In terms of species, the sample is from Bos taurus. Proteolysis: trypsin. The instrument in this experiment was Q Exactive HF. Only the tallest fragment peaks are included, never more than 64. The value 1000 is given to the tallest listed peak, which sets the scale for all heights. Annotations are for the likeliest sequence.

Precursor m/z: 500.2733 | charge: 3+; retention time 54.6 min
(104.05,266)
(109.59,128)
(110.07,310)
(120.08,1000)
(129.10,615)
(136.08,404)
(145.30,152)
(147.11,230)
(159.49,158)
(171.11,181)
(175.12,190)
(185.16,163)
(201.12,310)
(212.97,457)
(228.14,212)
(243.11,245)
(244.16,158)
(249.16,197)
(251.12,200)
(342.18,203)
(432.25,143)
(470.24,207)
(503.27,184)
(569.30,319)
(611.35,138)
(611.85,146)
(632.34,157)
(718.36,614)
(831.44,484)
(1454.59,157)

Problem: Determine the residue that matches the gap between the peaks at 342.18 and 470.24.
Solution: A difference of 128.06 is observed; it matches glutamine (Q), residue mass 128.06.

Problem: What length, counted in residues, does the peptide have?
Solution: Length: 14 residues.

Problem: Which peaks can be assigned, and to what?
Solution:
104.05 → imm M
129.10 → y1-H2O
147.11 → y1
243.11 → b2
244.16 → y2
342.18 → b3
470.24 → b4
503.27 → y5
569.30 → b5
718.36 → y7
831.44 → y8

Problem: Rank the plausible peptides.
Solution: NQVQVVLSQMAGPK
Estimated probability: 99%

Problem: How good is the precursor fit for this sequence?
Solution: The deviation from the calculated m/z of 500.2731 is +0.5 ppm.

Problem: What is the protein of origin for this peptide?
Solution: RUS family member 1 (RUSF1, G3N1G1), residues 357 to 370.

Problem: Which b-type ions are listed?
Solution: b2, b3, b4 and b5.

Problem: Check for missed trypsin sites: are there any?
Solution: None present.